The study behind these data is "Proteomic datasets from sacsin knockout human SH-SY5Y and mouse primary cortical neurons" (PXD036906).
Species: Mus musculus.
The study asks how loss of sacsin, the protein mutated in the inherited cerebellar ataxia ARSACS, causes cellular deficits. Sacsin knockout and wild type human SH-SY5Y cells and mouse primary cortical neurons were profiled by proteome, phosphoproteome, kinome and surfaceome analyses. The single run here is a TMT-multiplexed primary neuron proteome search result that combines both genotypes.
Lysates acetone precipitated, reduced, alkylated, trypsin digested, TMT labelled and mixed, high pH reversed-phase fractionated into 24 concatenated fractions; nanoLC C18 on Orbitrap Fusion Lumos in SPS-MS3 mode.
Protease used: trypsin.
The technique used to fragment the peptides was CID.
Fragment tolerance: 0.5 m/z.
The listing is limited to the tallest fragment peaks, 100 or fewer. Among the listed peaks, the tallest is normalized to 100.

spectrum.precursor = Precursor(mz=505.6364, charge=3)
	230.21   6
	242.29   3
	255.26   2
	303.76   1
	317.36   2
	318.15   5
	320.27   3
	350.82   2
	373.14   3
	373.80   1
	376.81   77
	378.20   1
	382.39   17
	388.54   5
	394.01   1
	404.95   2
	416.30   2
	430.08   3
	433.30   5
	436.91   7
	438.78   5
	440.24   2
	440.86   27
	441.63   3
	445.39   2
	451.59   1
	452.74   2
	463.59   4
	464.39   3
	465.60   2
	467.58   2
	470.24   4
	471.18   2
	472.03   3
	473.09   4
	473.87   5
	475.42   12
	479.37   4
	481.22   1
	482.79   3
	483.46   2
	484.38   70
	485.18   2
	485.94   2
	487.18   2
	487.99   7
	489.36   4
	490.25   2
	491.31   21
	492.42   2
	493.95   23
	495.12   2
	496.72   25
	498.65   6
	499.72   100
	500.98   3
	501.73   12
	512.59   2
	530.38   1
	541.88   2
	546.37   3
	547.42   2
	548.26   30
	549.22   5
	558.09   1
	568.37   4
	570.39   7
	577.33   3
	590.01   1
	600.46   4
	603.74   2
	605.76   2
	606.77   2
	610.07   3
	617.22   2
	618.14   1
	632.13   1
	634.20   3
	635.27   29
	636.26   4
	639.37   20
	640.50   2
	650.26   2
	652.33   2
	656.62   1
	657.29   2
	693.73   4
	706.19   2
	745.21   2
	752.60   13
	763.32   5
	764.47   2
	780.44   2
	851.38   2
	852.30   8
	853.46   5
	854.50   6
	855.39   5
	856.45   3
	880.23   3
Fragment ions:
499.72 → precursor-H2O+++
376.81 → b(6)++
484.38 → b(8)++
548.26 → y(3)
635.27 → y(4)
440.86 → b(7)++
491.31 → y(2)
639.37 → b(5)
382.39 → y(5)++
752.60 → b(6)
475.42 → b(8)-H2O++
763.32 → y(5)
549.22 → y(3) iso1
568.37 → b(4)
636.26 → y(4) iso1
492.42 → y(2) iso1
640.50 → b(5) iso1
764.47 → y(5) iso1
Possible identities:
  (tmt)-GPALAIQSGDK(tmt): confident
Mods: a TMT 6/10/11-plex tag on the N-terminus and a TMT 6/10/11-plex tag on K11; Formula: C61[13C]8H117N15[15N]2O20; Calculated mass: 1513.8870 Da; Share of listed intensity explained: 60%; Bond coverage: 6 of 10